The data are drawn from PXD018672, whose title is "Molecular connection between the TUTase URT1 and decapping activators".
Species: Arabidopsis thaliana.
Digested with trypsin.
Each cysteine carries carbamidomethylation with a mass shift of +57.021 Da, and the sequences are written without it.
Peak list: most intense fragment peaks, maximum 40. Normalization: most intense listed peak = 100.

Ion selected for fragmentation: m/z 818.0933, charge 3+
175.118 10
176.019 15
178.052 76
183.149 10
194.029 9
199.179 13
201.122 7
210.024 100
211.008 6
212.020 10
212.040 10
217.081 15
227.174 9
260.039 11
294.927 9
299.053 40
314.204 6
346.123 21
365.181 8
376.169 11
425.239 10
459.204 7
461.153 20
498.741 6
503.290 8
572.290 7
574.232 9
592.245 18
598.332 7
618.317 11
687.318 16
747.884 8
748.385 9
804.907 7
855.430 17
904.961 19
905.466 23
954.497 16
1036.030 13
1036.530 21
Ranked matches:
1) NGPIYVVTNPSDNPTRPSPGTLR - 90%
Modified residues: none
Elemental formula: C106H170N32O35
Precursor mass error: +3.0 ppm
Intensity explained: 24%
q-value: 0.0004
Order not shown by the fragments: N1-I4, P10-D12, N13-L22
Marked peaks:
175.118  y1
365.181  b4-NH3
598.332  y11^2+
747.884  y14^2+
748.385  y14^2+ M+1
804.907  y15^2+
855.430  y16^2+
904.961  y17^2+
905.466  y17^2+ M+1
954.497  y18^2+
1036.030  y19^2+
1036.530  y19^2+ M+1